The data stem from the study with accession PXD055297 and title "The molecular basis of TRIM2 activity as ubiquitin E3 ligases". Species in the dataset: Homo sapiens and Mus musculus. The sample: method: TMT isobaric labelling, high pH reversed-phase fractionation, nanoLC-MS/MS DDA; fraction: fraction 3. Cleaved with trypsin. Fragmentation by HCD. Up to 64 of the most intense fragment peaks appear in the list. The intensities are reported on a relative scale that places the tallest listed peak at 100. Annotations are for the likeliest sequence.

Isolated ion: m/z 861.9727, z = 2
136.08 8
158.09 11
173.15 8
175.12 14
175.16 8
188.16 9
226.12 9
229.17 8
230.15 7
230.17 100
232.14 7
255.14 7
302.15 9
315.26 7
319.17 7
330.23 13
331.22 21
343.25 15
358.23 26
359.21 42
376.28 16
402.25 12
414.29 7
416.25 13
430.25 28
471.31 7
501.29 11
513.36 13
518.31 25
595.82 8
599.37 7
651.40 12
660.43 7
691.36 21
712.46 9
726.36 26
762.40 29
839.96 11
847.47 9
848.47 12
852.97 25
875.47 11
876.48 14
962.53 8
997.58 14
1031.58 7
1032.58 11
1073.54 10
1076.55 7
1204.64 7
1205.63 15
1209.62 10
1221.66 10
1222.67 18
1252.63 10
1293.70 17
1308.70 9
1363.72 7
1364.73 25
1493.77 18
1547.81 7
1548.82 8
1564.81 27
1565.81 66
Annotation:
| m/z | ion |
|---|---|
| 175.12 | y1 |
| 726.36 | y5 |
| 1252.63 | y11 |
| 358.23 | b1 |
| 471.31 | b2 |
| 599.37 | b4 |
| 712.46 | b5 |
| 997.58 | b8 |
| 1548.82 | b12 |
| 158.09 | y1-NH3 |
| 255.14 | y2-NH3 |
| 330.23 | a1 |
| 852.97 | prec-H2O++ |
| 136.08 | Y immonium |
| 230.17 | cleaved tag |
Call: (+229.16)-QLAGLVADYYQPR
Confidence in the match: 0.99
Chemical formula: C76[13C]4H124N19[15N]O22; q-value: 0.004; Protein: Alpha-N-acetylglucosaminidase (Naglu, O88325); Species: Mus musculus; Observed mass: 1721.931 Da